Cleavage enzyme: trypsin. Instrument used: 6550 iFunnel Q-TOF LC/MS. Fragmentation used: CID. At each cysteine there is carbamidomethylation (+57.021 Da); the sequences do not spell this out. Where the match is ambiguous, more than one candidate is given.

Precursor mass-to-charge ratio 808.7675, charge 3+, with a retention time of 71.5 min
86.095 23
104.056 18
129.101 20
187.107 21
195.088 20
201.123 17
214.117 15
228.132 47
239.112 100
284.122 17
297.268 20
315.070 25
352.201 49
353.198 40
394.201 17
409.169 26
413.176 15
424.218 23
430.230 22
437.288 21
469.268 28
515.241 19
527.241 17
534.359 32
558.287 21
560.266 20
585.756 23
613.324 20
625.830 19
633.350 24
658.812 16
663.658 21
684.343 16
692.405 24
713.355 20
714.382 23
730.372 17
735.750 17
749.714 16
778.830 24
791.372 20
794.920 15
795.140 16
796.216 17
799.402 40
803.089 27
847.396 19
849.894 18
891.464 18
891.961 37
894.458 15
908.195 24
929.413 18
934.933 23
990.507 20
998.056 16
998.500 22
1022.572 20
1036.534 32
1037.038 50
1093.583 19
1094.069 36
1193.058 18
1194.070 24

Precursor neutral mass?
Subtract 1.00728 from the m/z and multiply the result by 3: 2423.281 Da.

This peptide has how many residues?
Length: 21 residues.

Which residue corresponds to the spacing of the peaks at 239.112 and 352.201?
Taking the difference yields 113.089, in agreement with leucine or isoleucine (L/I), residue mass 113.084.

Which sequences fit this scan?
THLINLSDKPEWYLAVNPEGK (fairly high, 90%)

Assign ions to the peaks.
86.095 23 immonium L/I
104.056 18 unknown
129.101 20 y1-H2O
187.107 21 y2-NH3
195.088 20 unknown
201.123 17 unknown
214.117 15 unknown
228.132 47 unknown
239.112 100 b2
284.122 17 PEG internal
297.268 20 unknown
315.070 25 unknown
352.201 49 b3
353.198 40 unknown
394.201 17 unknown
409.169 26 unknown
413.176 15 unknown
424.218 23 unknown
430.230 22 y4
437.288 21 unknown
469.268 28 unknown
515.241 19 unknown
527.241 17 y5-NH3
534.359 32 unknown
558.287 21 unknown
560.266 20 unknown
585.756 23 unknown
613.324 20 unknown
625.830 19 unknown
633.350 24 unknown
658.812 16 unknown
663.658 21 unknown
684.343 16 unknown
692.405 24 b6
713.355 20 unknown
714.382 23 y7
730.372 17 unknown
735.750 17 unknown
749.714 16 unknown
778.830 24 unknown
791.372 20 unknown
794.920 15 unknown
795.140 16 unknown
796.216 17 unknown
799.402 40 b13++
803.089 27 prec-NH3+++
847.396 19 unknown
849.894 18 unknown
891.464 18 b15++
891.961 37 b15++ M+1
894.458 15 b8
908.195 24 unknown
929.413 18 unknown
934.933 23 unknown
990.507 20 y9
998.056 16 unknown
998.500 22 unknown
1022.572 20 b9
1036.534 32 unknown
1037.038 50 y18++
1093.583 19 y19++
1094.069 36 unknown
1193.058 18 unknown
1194.070 24 unknown

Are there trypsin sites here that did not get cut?
No missed sites.